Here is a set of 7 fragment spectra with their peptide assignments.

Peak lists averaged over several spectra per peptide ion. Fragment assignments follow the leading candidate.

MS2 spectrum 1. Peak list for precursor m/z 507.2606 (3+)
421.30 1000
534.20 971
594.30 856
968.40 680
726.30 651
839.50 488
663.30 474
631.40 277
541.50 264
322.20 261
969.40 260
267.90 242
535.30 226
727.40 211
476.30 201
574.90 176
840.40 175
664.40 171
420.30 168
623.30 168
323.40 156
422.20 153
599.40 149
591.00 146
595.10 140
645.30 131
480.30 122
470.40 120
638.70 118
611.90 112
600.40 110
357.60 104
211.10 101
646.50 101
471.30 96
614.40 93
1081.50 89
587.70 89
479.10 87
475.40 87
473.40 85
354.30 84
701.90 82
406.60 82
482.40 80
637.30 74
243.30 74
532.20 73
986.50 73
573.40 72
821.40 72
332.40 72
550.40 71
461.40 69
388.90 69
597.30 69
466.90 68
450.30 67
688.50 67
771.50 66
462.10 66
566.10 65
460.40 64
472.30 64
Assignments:
- 421.30: y3
- 534.20: y4
- 968.40: b8-H2O
- 726.30: b6-H2O
- 839.50: b7-H2O
- 663.30: y5
- 631.40: y10++
- 541.50: b9-H2O++
- 322.20: y2
- 969.40: b8-H2O 13C
- 267.90: y4++
- 535.30: y4 13C
- 727.40: b6-H2O 13C
- 574.90: y9++
- 840.40: b7-H2O 13C
- 664.40: y5 13C
- 420.30: b7-H2O++
- 422.20: y3 13C
- 591.00: b10-H2O++
- 645.30: y5-H2O
- 211.10: y3++
- 1081.50: b9-H2O
- 482.40: b4-H2O
- 986.50: b8
- 332.40: y5++
- 550.40: b9++
- 388.90: y6++
- 597.30: b5-H2O
Possible identities: {"EELKDELEIVM[Oxidation]R": 0.99}
Calculated monoisotopic mass: 1518.7600 Da; Protein match: Phospho-2-dehydro-3-deoxyheptonate aldolase, Phe-sensitive (aroG, P0AB91); Position in protein: 81-92; Species: Escherichia coli

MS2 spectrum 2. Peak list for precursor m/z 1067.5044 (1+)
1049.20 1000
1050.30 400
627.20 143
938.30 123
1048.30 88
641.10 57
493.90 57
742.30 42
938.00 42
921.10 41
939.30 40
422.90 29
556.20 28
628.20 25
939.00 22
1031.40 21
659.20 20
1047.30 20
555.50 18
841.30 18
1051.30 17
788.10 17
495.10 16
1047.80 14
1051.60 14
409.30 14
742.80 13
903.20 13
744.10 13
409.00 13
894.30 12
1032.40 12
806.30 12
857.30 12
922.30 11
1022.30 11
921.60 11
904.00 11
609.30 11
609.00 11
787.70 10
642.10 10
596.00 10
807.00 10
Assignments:
- 1049.20: precursor-H2O
- 627.20: y5
- 938.30: y8
- 641.10: b6-H2O
- 742.30: y6
- 556.20: y4
- 628.20: y5 13C
- 659.20: b6
- 642.10: b6-H2O 13C
Possible identities: {"EPVDAFFDK": 0.99}
Calculated monoisotopic mass: 1066.4971 Da; Protein match: Glycine--tRNA ligase beta subunit (glyS, P00961); Position in protein: 646-654; Species: Escherichia coli

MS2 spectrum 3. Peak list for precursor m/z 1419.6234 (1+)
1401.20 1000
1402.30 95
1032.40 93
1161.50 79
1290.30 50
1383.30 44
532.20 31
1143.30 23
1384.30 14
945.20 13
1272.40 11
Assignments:
- 1032.40: y10
- 1161.50: y11
- 532.20: y4
Possible identities: {"EEESAAAAEVEER": 0.90}
Calculated monoisotopic mass: 1418.6161 Da; Protein match: DNA-binding protein H-NS (hns, P0ACF8); Position in protein: 42-54; Species: Escherichia coli

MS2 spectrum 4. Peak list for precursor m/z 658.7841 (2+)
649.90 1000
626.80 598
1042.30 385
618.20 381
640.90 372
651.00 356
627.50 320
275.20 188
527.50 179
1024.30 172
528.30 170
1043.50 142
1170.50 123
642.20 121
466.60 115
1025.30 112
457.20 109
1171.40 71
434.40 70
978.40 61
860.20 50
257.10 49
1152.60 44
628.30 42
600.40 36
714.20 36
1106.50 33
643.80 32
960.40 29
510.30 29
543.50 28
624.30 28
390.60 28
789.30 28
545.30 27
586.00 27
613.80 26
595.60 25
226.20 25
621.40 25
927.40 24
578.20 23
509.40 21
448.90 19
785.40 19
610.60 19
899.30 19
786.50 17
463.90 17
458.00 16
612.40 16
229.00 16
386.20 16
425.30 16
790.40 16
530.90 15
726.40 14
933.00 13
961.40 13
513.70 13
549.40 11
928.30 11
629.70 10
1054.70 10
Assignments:
- 649.90: precursor-H2O++
- 1042.30: b9
- 275.20: y2
- 527.50: y4
- 1024.30: b9-H2O
- 1043.50: b9 13C
- 1170.50: b10
- 642.20: y5
- 466.60: y8++
- 1025.30: b9-H2O 13C
- 457.20: b4
- 1171.40: b10 13C
- 860.20: y7
- 257.10: b2
- 1152.60: b10-H2O
- 624.30: y5-H2O
- 789.30: y6
- 927.40: b8
- 509.40: y4-H2O
- 928.30: b8 13C
Possible identities: {"C[Pyro-carbamidomethyl]LEAAM[Oxidation]DHDKK": 0.99}
Calculated monoisotopic mass: 1315.5537 Da; Protein match: Lon protease (lon, P0A9M0); Position in protein: 39-49; Species: Escherichia coli

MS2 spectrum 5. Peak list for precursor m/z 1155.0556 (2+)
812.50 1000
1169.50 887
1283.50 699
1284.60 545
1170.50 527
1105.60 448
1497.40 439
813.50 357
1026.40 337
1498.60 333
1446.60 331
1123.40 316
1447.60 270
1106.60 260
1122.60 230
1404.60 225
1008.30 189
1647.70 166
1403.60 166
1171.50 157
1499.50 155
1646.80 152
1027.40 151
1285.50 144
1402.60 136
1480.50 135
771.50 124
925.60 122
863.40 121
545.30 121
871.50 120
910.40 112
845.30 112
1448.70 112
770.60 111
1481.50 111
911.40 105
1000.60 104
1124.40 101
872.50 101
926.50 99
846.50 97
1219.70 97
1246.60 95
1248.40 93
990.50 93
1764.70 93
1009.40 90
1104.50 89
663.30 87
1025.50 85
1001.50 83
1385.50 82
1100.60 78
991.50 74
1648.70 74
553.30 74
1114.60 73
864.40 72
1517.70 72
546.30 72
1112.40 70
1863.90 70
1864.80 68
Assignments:
- 812.50: y8
- 1169.50: y11
- 1283.50: y12
- 1284.60: y12 13C
- 1170.50: y11 13C
- 1497.40: b13
- 813.50: y8 13C
- 1026.40: b9
- 1498.60: b13 13C
- 1446.60: y13
- 1447.60: y13 13C
- 1008.30: b9-H2O
- 1647.70: y15 13C
- 1646.80: y15
- 1027.40: b9 13C
- 1480.50: b13-NH3
- 771.50: y14-H2O++
- 925.60: y9
- 863.40: b8
- 545.30: y5
- 845.30: b8-H2O
- 1481.50: b13-NH3 13C
- 990.50: y18++
- 1764.70: b16
- 1009.40: b9-H2O 13C
- 663.30: b6
- 864.40: b8 13C
- 1112.40: a10
- 1863.90: b17
- 1864.80: b17 13C
Possible identities: {"DDVM[Oxidation]GESLYNPM[Oxidation]LPGIVADLK": 0.90}
Calculated monoisotopic mass: 2308.0967 Da; Protein match: Arginine--tRNA ligase (argS, P11875); Position in protein: 253-273; Species: Escherichia coli

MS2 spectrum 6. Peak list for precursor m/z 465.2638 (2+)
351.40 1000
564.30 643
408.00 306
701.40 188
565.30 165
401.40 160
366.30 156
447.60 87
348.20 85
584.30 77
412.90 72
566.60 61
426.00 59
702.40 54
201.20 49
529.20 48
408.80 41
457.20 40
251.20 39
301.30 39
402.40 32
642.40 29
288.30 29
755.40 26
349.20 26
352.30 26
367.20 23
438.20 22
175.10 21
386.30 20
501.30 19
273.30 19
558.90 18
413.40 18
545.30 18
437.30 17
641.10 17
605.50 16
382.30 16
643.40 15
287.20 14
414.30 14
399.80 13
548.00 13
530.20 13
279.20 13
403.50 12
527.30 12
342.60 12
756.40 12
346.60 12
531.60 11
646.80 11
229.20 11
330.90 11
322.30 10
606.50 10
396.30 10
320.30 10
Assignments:
- 351.40: y5++
- 564.30: y4
- 408.00: y6++
- 701.40: y5
- 565.30: y4 13C
- 401.40: y3
- 366.30: b3
- 348.20: b3-H2O
- 702.40: y5 13C
- 201.20: a2
- 529.20: b4
- 402.40: y3 13C
- 642.40: b5
- 288.30: y2
- 755.40: b6
- 367.20: b3 13C
- 175.10: y1
- 643.40: b5 13C
- 530.20: b4 13C
- 756.40: b6 13C
Possible identities: {"DIHYIIR": 0.99}
Calculated monoisotopic mass: 928.5131 Da; Protein match: Isocitrate dehydrogenase kinase/phosphatase (aceK, P11071); Position in protein: 172-178; Species: Escherichia coli

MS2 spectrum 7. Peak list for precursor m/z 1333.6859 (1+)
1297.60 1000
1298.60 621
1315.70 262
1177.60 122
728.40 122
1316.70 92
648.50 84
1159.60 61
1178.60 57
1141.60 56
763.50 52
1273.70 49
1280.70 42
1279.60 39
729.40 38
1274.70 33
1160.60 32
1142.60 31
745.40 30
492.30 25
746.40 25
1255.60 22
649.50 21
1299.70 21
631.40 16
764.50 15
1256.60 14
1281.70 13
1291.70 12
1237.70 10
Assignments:
- 1315.70: precursor-H2O
- 648.50: y5
- 1141.60: b11-H2O
- 763.50: y6
- 1142.60: b11-H2O 13C
- 649.50: y5 13C
- 764.50: y6 13C
Possible identities: {"AGVEVDDRGFIR": 0.90}
Calculated monoisotopic mass: 1332.6786 Da; Protein match: Dihydrolipoyl dehydrogenase (lpdA, P0A9P0); Position in protein: 285-296; Species: Escherichia coli

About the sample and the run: The biological source of the sample is Escherichia coli. Acquired with CID fragmentation. Expect fragment mass errors of up to 0.5 m/z.